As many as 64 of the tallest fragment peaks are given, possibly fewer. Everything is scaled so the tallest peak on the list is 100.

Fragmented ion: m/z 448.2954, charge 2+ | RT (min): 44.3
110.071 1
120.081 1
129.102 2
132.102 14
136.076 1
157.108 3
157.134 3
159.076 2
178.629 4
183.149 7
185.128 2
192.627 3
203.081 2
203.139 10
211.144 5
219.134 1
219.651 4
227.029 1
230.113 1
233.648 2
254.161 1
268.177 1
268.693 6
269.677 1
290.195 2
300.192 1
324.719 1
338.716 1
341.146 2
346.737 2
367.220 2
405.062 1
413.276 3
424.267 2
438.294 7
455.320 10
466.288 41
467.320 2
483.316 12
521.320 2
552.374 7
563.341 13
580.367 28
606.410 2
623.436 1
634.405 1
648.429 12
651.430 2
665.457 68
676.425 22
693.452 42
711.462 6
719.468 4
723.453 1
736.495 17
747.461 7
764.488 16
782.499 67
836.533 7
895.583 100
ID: RRAVPLAL (prob. 95%)
PTMs: none | Formula: C40H74N14O9 | Calculated mass: 894.5763 Da | Explained intensity: 71% | Species: Homo sapiens | Residues whose order the peaks leave open: R1-V4
Interpreted peaks:
| m/z | ion |
|---|---|
| 132.10 | y1 |
| 185.13 | y2-H2O |
| 203.14 | y2 |
| 233.65 | b4-NH3^2 |
| 338.72 | b6-NH3^2 |
| 367.22 | b3-NH3 |
| 413.28 | y4 |
| 424.27 | RAVP internal |
| 455.32 | a4 |
| 466.29 | b4-NH3 |
| 483.32 | b4 |
| 552.37 | a5 |
| 563.34 | b5-NH3 |
| 580.37 | b5 |
| 665.46 | a6 |
| 676.43 | b6-NH3 |
| 693.45 | b6 |
| 736.50 | a7 |
| 747.46 | b7-NH3 |
| 764.49 | b7 |
| 895.58 | precursor |

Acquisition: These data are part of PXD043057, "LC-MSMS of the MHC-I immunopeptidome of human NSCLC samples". Material from Homo sapiens was analysed. Sample details: material: lung tumor tissue; clinical group: non-small cell lung carcinoma; extract: MHC class I immunoprecipitation (W6/32), eluted peptides. The peptides under study were measured in the absence of a protease digestion step. Instrument used: orbitrap.